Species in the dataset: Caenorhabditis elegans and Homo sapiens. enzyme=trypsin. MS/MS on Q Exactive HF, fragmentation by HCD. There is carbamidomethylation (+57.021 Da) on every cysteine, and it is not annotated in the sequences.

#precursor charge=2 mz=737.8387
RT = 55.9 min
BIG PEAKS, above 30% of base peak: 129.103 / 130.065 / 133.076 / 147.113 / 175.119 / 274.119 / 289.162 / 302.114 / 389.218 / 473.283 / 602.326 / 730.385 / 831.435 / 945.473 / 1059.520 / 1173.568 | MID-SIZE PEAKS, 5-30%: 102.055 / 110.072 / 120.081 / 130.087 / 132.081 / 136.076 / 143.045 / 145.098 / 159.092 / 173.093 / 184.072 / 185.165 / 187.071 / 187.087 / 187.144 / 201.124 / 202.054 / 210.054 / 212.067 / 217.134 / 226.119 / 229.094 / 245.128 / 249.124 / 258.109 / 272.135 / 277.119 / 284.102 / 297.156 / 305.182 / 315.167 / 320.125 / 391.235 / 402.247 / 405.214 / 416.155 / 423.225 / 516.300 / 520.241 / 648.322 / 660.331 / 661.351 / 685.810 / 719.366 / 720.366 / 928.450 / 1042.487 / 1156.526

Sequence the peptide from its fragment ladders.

Precursor m/z 737.8387 at 2+ works out to 1473.663 Da neutral mass.

The y series is read from the C-terminus and starts from water plus a proton (19.018):
y1 175.119: +156.101 = R
y2 289.162: +114.043 = N
y3 402.247: +113.085 = L/I
y4 473.283: +71.036 = A
y5 602.326: +129.043 = E
y6 730.385: +128.059 = Q
y7 831.435: +101.050 = T
y8 945.473: +114.038 = N
y9 1059.520: +114.047 = N
y10 1173.568: +114.048 = N
From: last y ion; to: whole peptide (MH+); difference: 301.10 = possibly D + W

b ions: N-terminus first, starting mass one proton (1.007):
b2 302.114: +301.107 = possibly D + W
b3 416.155: +114.041 = N

These steps get as far as [gap 301.107]NNNTQEALNR, leaving the gaps open. I and L are not distinguished.

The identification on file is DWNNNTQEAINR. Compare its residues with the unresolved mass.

301.107 Da is DW, whose residues add up to 301.106.
The peptide's calculated mass is 1473.660 Da.

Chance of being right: 0.99
Peak identities:
mz,ion
175.119,y1
289.162,y2
402.247,y3
473.283,y4
602.326,y5
730.385,y6
831.435,y7
945.473,y8
1059.520,y9
1173.568,y10
302.114,b2
416.155,b3
272.135,y2-NH3
928.450,y8-NH3
1042.487,y9-NH3
1156.526,y10-NH3
284.102,b2-H2O
274.119,a2
229.094,internal NN
258.109,internal QE
102.055,imm E
159.092,imm W